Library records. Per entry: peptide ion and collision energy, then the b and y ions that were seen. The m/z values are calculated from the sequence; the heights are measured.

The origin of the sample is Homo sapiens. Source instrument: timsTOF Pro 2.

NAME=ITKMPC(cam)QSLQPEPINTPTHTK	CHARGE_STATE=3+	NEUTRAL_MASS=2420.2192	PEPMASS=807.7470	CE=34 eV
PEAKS
474.274 297 = b4
504.777 473 = y9^2
571.327 218 = b5
583.320 477 = y5
594.299 318 = b10^2
617.825 720 = y11^2
642.826 284 = b11^2
681.854 1000 = y12^2
684.367 289 = y6
707.347 297 = b12^2
731.358 310 = b6
798.410 222 = y7
845.942 578 = y15^2
869.437 611 = b15^2
911.495 75 = y8
919.961 481 = b16^2
946.448 226 = b8
974.483 477 = y17^2
1008.547 310 = y9
1040.004 280 = y18^2
1059.533 276 = b9
1104.051 314 = y19^2
1137.590 46 = y10
1187.591 180 = b10
1234.643 850 = y11
1413.687 234 = b12
1690.876 42 = y15

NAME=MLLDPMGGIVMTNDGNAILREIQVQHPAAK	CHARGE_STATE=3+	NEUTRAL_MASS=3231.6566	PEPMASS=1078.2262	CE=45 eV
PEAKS
218.150 310 = y2
358.216 350 = b3
386.240 507 = y4
473.243 1000 = b4
523.299 251 = y5
570.296 409 = b5
651.357 527 = y6
701.336 399 = b6
751.944 625 = y13^2
758.358 138 = b7
815.379 394 = b8
872.995 310 = y16^2
878.484 271 = y8
928.463 468 = b9
987.529 803 = y18^2
991.568 246 = y9
1027.531 227 = b10
1038.053 507 = y19^2
1103.573 453 = y20^2
1153.108 512 = y21^2
1158.572 266 = b11
1209.650 256 = y22^2
1238.161 345 = y23^2
1259.620 241 = b12
1266.671 301 = y24^2
1332.191 360 = y25^2
1380.718 369 = y26^2
1389.796 414 = y12
1438.231 532 = y27^2
1488.690 94 = b14
1494.773 222 = y28^2

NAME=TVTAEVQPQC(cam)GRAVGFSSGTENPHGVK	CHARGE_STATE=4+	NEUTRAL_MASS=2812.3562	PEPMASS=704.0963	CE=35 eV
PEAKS
302.171 306 = b3
303.203 403 = y3
502.251 233 = b5
630.304 447 = y12^2
651.357 325 = y6
658.815 403 = y13^2
780.400 112 = y7
826.430 597 = b8
851.422 461 = b16^2
881.448 286 = y8
930.445 204 = y18^2
938.455 437 = b18^2
938.469 233 = y9
994.474 529 = y19^2
1025.501 529 = y10
1043.000 1000 = y20^2
1107.029 490 = y21^2
1112.533 194 = y11
1139.032 286 = b22^2
1156.564 500 = y22^2
1316.623 219 = y13

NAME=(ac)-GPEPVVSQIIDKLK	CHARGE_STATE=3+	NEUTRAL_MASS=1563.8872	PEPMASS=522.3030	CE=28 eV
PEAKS
388.292 454 = y3
503.319 536 = y4
522.256 498 = b5
616.403 1000 = y5
653.356 502 = b12^2
709.898 348 = b13^2
949.499 367 = b9
1062.583 261 = b10
1177.610 97 = b11

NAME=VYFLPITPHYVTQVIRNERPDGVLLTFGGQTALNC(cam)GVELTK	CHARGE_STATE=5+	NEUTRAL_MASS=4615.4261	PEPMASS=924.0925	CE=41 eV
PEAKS
248.160 794 = y2
263.139 681 = b2
361.245 539 = y3
403.707 752 = y7^2
410.207 1000 = b3
460.729 638 = y8^2
490.287 603 = y4
523.292 709 = b4
603.313 745 = y11^2
646.377 702 = y6
806.408 865 = y7
834.476 411 = b7
920.451 901 = y8
964.543 681 = b16^2
1021.565 681 = b17^2
1033.535 454 = y9
1068.588 894 = b9
1104.572 546 = y10
1205.620 177 = y11
1333.678 404 = y12

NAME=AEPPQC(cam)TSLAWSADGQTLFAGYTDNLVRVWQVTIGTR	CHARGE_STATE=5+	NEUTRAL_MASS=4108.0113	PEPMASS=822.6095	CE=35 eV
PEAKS
333.188 767 = y3
446.272 571 = y4
523.251 496 = b5
530.301 759 = y9^2
547.320 459 = y5
646.388 398 = y6
657.886 564 = y11^2
683.282 459 = b6
774.447 436 = y7
784.329 226 = b7
828.963 669 = y14^2
871.361 414 = b8
879.487 1000 = y15^2
961.018 639 = y16^2
984.445 707 = b9
989.529 993 = y17^2
1025.047 579 = y18^2
1055.483 790 = b10
1098.582 940 = y19^2
1155.124 549 = y20^2
1241.562 271 = b11
1434.736 669 = y26^2

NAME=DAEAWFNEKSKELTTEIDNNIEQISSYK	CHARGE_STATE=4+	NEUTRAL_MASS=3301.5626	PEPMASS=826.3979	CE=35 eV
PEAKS
310.176 179 = y2
316.114 126 = b3
387.151 171 = b4
397.208 234 = y3
427.716 122 = y7^2
484.240 146 = y4
484.258 138 = y8^2
546.243 70 = b9^2
573.230 143 = b5
589.759 131 = b10^2
597.324 149 = y5
598.301 106 = y10^2
655.815 122 = y11^2
712.357 134 = y12^2
720.299 155 = b6
725.383 148 = y6
774.870 115 = b13^2
825.394 70 = b14^2
827.402 71 = y14^2
834.342 96 = b7
854.425 1000 = y7
875.918 115 = b15^2
940.439 140 = b16^2
963.384 100 = b8
967.509 200 = y8
996.981 56 = b17^2
998.989 135 = y17^2
1054.495 76 = b18^2
1081.552 111 = y9
1111.516 106 = b19^2
1168.537 129 = b20^2
1178.511 72 = b10
1195.595 114 = y10
1225.079 54 = b21^2
1235.121 121 = y21^2
1289.601 92 = b22^2
1310.622 101 = y11
1353.630 96 = b23^2
1458.717 33 = y24^2